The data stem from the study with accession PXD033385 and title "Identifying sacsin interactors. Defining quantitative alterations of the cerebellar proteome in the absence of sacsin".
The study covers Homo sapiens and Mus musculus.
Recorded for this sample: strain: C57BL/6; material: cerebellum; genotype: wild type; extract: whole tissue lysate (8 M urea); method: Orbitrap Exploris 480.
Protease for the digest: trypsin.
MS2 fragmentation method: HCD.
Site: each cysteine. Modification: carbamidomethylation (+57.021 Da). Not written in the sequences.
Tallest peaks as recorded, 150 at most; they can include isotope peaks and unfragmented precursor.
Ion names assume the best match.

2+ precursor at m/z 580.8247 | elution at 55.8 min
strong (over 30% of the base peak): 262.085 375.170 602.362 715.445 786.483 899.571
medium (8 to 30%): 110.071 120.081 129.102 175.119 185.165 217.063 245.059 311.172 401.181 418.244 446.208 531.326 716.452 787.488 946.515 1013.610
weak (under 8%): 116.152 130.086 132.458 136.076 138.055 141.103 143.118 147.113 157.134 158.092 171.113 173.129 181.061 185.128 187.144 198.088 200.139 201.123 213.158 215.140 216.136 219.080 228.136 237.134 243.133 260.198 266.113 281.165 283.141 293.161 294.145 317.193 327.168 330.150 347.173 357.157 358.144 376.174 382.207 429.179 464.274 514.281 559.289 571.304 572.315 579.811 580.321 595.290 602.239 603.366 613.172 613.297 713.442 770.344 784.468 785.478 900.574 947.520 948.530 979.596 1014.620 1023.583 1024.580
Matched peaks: 175.12 (y1) | 317.19 (y3) | 418.24 (y4) | 531.33 (y5) | 602.36 (y6) | 715.45 (y7) | 786.48 (y8) | 899.57 (y9) | 1013.61 (y10) | 262.09 (b2) | 375.17 (b3) | 446.21 (b4) | 559.29 (b5) | 158.09 (y1-17) | 198.09 (b2-64) | 245.06 (b2-17) | 311.17 (b3-64) | 357.16 (b3-18) | 358.14 (b3-17) | 382.21 (b4-64) | 429.18 (b4-17) | 613.30 (b6-17) | 347.17 (a3) | 572.32 (prec-17^2) | 157.13 (int LA-28) | 185.13 (int LA) | 187.14 (int LT-28) | 200.14 (int NL-28) | 215.14 (int LT) | 228.14 (int NL) | 376.17 (b3 isotope) | 603.37 (y6 isotope) | 716.45 (y7 isotope) | 787.49 (y8 isotope) | 900.57 (y9 isotope) | 1014.62 (y10 isotope)
Candidate: M(+15.99)NLAIALTAAR
Estimated confidence: high
Mods: oxidation on M1
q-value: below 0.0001
Neutral mass: 1159.635 Da